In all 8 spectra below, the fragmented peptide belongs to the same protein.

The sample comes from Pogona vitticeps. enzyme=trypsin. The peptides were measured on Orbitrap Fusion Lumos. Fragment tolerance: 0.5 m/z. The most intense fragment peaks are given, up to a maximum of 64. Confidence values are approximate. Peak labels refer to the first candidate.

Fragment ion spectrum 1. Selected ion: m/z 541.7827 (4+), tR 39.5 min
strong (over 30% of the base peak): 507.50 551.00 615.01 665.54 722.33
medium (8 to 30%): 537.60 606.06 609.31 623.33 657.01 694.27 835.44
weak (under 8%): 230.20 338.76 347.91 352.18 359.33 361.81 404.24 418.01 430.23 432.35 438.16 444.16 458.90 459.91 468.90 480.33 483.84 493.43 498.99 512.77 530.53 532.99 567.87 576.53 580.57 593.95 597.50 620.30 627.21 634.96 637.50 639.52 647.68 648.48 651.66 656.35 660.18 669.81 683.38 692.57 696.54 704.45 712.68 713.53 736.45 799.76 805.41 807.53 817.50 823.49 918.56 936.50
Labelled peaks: 359.33 -> y3 | 430.23 -> y4 | 507.50 -> y10 2+ | 551.00 -> y11 2+ | 615.01 -> y12 2+ | 665.54 -> y13 2+ | 352.18 -> b3 | 480.33 -> b5 | 609.31 -> b6 | 722.33 -> b7 | 835.44 -> b8 | 936.50 -> b9 | 606.06 -> y12-H2O 2+ | 694.27 -> a7 | 537.60 -> p-H2O 4+
Leading candidate: VDHGAEIITQSPGRSSVASPR
Reliability: 99%
Next best: none in contention

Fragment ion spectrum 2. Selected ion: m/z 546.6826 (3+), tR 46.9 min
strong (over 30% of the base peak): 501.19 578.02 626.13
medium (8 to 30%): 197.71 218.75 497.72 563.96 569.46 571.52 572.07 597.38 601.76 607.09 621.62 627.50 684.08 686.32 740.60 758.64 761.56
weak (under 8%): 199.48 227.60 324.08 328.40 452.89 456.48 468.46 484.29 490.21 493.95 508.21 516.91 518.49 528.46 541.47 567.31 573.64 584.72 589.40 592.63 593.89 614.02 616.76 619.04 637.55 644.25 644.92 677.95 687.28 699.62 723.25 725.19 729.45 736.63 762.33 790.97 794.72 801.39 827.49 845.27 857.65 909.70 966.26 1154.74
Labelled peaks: 571.52 -> y5 | 699.62 -> y6 | 827.49 -> y7 | 1154.74 -> y10 | 578.02 -> y10 2+ | 627.50 -> y11 2+ | 684.08 -> y12 2+ | 740.60 -> y13 2+ | 484.29 -> b5
Leading candidate: SAILVPTEKKVAIIR
Reliability: 99%
Next best: none in contention

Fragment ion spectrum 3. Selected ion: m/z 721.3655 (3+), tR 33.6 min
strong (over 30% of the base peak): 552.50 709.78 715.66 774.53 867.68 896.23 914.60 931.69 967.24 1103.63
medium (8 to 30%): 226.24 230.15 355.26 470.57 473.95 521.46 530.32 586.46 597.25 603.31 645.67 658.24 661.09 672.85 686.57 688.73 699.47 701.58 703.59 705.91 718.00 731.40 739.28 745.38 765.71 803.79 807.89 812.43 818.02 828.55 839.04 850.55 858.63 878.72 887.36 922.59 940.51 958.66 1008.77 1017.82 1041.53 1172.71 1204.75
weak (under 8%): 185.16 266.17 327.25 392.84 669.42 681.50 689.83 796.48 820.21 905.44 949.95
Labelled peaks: 731.40 -> y6 | 878.72 -> y7 | 1103.63 -> y10 | 552.50 -> y10 2+ | 1204.75 -> y11 | 774.53 -> y14 2+ | 839.04 -> y15 2+ | 867.68 -> y16 2+ | 896.23 -> y17 2+ | 931.69 -> y18 2+ | 967.24 -> y19 2+ | 1017.82 -> y20 2+ | 230.15 -> b2 | 530.32 -> b11 2+ | 586.46 -> y5-NH3 | 765.71 -> y14-H2O 2+ | 355.26 -> b4-NH3 | 699.47 -> b8-NH3 | 812.43 -> b9-H2O | 940.51 -> b10-H2O | 1041.53 -> b11-H2O | 521.46 -> b11-H2O 2+ | 603.31 -> y5 or y11 2+ | 1008.77 -> b20 2+ or y20-H2O 2+ | 715.66 -> p-H2O 3+
Leading candidate: QTAAGGETNQTPGAFKQAKEK
Reliability: 99%
Next best: none in contention

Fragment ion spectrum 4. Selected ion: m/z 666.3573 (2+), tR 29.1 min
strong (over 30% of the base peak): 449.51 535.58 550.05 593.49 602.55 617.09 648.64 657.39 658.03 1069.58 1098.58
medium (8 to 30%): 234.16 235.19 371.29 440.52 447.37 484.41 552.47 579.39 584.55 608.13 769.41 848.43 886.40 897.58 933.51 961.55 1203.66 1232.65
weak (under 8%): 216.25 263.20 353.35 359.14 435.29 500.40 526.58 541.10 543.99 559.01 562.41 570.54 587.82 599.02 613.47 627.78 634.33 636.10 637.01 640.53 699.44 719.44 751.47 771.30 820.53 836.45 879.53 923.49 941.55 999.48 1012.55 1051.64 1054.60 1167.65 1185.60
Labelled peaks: 234.16 -> y2 | 371.29 -> y3 | 484.41 -> y4 | 613.47 -> y5 | 769.41 -> y6 | 897.58 -> y7 | 449.51 -> y7 2+ | 1012.55 -> y8 | 1069.58 -> y9 | 535.58 -> y9 2+ | 1232.65 -> y10 | 617.09 -> y10 2+ | 263.20 -> b2 | 435.29 -> b4 | 719.44 -> b6 | 848.43 -> b7 | 961.55 -> b8 | 1098.58 -> b9 | 550.05 -> b9 2+ | 1185.60 -> b10 | 593.49 -> b10 2+ | 751.47 -> y6-H2O | 879.53 -> y7-H2O | 440.52 -> y7-H2O 2+ | 1051.64 -> y9-H2O | 1167.65 -> b10-H2O | 820.53 -> a7 | 933.51 -> a8 | 657.39 -> p-H2O 2+
Leading candidate: VYGDKRELHSK
Reliability: 99%
Next best: none in contention

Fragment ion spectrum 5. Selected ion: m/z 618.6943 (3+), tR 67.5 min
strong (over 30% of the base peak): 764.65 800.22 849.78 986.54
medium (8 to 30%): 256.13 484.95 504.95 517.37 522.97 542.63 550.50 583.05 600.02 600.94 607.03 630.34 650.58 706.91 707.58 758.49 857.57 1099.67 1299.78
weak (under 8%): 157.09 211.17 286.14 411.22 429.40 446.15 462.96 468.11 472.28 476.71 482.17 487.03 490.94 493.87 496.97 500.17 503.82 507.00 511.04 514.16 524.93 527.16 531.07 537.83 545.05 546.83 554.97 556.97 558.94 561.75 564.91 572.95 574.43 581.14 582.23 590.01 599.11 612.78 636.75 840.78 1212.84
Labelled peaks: 446.15 -> y4 | 517.37 -> y5 | 630.34 -> y6 | 758.49 -> y7 | 857.57 -> y8 | 986.54 -> y9 | 493.87 -> y9 2+ | 1099.67 -> y10 | 550.50 -> y10 2+ | 1212.84 -> y11 | 607.03 -> y11 2+ | 1299.78 -> y12 | 650.58 -> y12 2+ | 706.91 -> y13 2+ | 764.65 -> y14 2+ | 800.22 -> y15 2+ | 849.78 -> y16 2+ | 600.02 -> y17 3+ | 256.13 -> b3 | 286.14 -> y2-H2O | 484.95 -> y9-H2O 2+
Leading candidate: GVVADLSLIEVKLAAAER
Reliability: 99%
Next best: none in contention

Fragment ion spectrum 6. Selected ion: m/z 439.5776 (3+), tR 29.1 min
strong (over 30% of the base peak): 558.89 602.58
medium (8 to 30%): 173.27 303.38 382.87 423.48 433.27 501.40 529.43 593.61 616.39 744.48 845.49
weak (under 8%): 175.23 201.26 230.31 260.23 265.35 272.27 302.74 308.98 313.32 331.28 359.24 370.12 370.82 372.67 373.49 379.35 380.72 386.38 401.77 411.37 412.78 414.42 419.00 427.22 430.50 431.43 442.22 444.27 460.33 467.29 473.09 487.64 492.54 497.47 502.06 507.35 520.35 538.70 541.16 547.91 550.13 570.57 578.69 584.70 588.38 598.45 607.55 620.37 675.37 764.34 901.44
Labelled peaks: 175.23 -> y1 | 303.38 -> y2 | 529.43 -> y4 | 616.39 -> y5 | 744.48 -> y6 | 845.49 -> y7 | 423.48 -> y7 2+ | 501.40 -> y9 2+ | 558.89 -> y10 2+ | 602.58 -> y11 2+ | 201.26 -> b2 | 598.45 -> y5-H2O | 593.61 -> y11-H2O 2+ | 173.27 -> a2
Leading candidate: LSDGVTKSPEKR
Reliability: 99%
Next best: none in contention

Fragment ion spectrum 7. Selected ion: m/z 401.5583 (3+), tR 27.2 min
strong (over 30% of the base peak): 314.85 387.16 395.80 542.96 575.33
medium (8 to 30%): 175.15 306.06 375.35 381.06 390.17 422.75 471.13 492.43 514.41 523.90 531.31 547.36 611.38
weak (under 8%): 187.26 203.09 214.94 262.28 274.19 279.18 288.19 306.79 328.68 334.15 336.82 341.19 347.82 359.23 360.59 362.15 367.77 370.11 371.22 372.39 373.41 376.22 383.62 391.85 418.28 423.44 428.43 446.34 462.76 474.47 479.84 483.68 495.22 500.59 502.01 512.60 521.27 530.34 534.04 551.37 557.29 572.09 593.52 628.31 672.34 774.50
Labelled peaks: 175.15 -> y1 | 262.28 -> y2 | 531.31 -> y4 | 628.31 -> y5 | 314.85 -> y5 2+ | 422.75 -> y7 2+ | 203.09 -> b2 | 359.23 -> b3 | 446.34 -> b4 | 575.33 -> b5 | 672.34 -> b6 | 471.13 -> b8 2+ | 514.41 -> y4-NH3 | 611.38 -> y5-NH3 | 306.06 -> y5-H2O 2+ or y5-NH3 2+ | 395.80 -> p-H2O 3+
Leading candidate: TTRSEPIRSR
Reliability: 99%
Next best: none in contention

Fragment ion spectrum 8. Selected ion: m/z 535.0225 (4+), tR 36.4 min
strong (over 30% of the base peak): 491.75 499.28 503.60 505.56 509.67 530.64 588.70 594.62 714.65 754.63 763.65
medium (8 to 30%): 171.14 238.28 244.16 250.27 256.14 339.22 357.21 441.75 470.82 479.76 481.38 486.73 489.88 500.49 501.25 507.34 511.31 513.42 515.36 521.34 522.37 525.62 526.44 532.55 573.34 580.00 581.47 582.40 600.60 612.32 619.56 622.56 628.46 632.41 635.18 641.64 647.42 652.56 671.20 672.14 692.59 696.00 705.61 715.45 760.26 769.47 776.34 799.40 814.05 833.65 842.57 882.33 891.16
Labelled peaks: 244.16 -> y2 | 499.28 -> y5 | 714.65 -> y13 2+ | 763.65 -> y14 2+ | 509.67 -> y14 3+ | 814.05 -> y15 2+ | 842.57 -> y16 2+ | 891.16 -> y17 2+ | 594.62 -> y17 3+ | 256.14 -> b3 | 357.21 -> b4 | 511.31 -> b6 | 612.32 -> b7 | 652.56 -> b13 2+ | 769.47 -> b15 2+ | 339.22 -> b4-H2O | 171.14 -> a2 | 530.64 -> p-H2O 4+
Leading candidate: TPGTPGTPSYSRTPHTPGTPK
Reliability: 99%
Next best: none in contention

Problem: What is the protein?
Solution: Microtubule-associated protein (MAP2, A0A6J0SJ26).